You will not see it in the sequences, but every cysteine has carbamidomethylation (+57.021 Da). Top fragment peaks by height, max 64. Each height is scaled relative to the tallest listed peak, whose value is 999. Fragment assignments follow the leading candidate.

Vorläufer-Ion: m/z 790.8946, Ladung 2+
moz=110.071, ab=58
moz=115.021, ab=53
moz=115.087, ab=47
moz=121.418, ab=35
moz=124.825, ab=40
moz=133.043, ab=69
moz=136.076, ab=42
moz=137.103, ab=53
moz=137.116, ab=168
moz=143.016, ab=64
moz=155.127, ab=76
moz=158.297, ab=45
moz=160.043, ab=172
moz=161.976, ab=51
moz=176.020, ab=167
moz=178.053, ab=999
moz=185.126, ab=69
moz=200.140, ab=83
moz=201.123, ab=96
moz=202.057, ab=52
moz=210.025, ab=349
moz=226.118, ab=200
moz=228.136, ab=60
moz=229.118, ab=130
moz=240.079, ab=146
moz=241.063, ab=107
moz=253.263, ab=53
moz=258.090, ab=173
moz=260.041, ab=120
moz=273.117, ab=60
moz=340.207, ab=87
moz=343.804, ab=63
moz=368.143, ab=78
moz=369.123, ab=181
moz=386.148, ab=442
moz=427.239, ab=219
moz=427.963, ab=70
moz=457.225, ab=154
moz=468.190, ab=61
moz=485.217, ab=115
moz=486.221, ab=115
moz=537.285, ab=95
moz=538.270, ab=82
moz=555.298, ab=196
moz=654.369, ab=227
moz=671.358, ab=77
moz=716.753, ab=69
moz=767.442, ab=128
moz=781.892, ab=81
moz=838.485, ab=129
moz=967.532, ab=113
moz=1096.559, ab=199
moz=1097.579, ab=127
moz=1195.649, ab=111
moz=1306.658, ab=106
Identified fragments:
| m/z | ion |
|---|---|
| 133.043 | a1+ |
| 137.116 | y1-H2O+ |
| 155.127 | y1+ |
| 185.126 | internal AI |
| 200.140 | internal QV-CO |
| 201.123 | internal VE-CO |
| 226.118 | internal PQ |
| 228.136 | internal QV |
| 229.118 | internal VE |
| 240.079 | b2-H2O+ |
| 258.090 | b2+ |
| 273.117 | internal QSG |
| 340.207 | y3+ |
| 368.143 | b3-H2O+ |
| 369.123 | b3-NH3+ |
| 386.148 | b3+ |
| 427.239 | y4+ |
| 457.225 | a4+ |
| 468.190 | b4-NH3+ |
| 485.217 | b4+ |
| 486.221 | internal QVEE |
| 537.285 | y5-H2O+ |
| 538.270 | y5-NH3+ |
| 555.298 | y5+ |
| 654.369 | y6+ |
| 767.442 | y7+ |
| 781.892 | precursor-H2O++ |
| 838.485 | y8+ |
| 967.532 | y9+ |
| 1096.559 | y10+ |
| 1195.649 | y11+ |
| 1306.658 | y12-NH3+ |
Rank 1: CPQVEEAIVQSGQK(+8.01)
Probability correct: 99%
Modifications: a heavy SILAC label on K14 | Formula: C59[13C]6H109N17[15N]2O24S | Backbone bonds with an ion: 11 of 13 | Protein: Guanine nucleotide-binding protein-like 3 (GNL3, Q9BVP2) | Residues: 158-171 | Observed mass: 1579.775 Da | Order not shown by the fragments: C1-P2, G12-Q13

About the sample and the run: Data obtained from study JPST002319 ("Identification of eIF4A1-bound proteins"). The material is from Homo sapiens. Sample details: strain: HEK293; material: cells; extract: streptavidin pulldown; silac mix: light naive cells vs heavy SBP-tagged eIF4A1-expressing cells. The protein sample was treated with trypsin for digestion. Measured on Q Exactive.